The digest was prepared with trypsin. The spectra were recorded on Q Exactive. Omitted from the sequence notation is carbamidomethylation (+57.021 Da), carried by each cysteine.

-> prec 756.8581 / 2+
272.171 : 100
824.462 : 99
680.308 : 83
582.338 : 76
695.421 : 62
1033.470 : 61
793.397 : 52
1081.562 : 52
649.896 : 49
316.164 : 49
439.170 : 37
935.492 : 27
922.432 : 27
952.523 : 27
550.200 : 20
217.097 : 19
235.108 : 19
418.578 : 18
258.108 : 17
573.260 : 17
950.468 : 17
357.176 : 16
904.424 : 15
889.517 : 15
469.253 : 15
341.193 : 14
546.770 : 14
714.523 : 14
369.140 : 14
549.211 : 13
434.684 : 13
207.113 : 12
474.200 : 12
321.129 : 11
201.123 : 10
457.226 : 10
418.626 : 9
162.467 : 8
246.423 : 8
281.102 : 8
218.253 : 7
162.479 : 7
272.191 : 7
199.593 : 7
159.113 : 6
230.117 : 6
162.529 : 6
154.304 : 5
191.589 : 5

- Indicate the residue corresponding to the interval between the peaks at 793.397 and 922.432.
  The match is glutamate (E): gap 129.035, residue mass 129.043.

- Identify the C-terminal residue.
  Arginine, R.

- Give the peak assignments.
  y2+ at 272.171, y7-H3PO4+ at 824.462, y5+ at 680.308, y5-H3PO4+ at 582.338, y6-H3PO4+ at 695.421, y8-NH3+ at 1033.470, y6+ at 793.397, y9-H3PO4+ at 1081.562, b3-H2O+ at 316.164, y3+ at 439.170, y7+ at 922.432, y8-H3PO4+ at 952.523, y4-NH3+ at 550.200, b2-H2O+ at 217.097, b2+ at 235.108, internal EQ at 258.108, b5-H2O+ at 573.260, internal VEQ at 357.176, y7-H2O+ at 904.424, y4-H3PO4+ at 469.253, y3-H3PO4+ at 341.193, y4-H2O+ at 549.211, a2+ at 207.113

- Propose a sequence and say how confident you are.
  FSVEQEILQS[Phospho]PR, very high, 99%

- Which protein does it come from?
  Arf-GAP with GTPase, ANK repeat and PH domain-containing protein 1-like isoform X1 (LOC113041595, A0A6P6J6Q6, Carassius auratus), residues 79 to 90.

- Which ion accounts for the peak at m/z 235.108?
  m/z 235.108 is due to b2+, that is, the first 2 residues (FS), charge 1+.

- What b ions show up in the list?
  b2.

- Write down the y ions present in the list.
  y2, y3, y5, y6 and y7.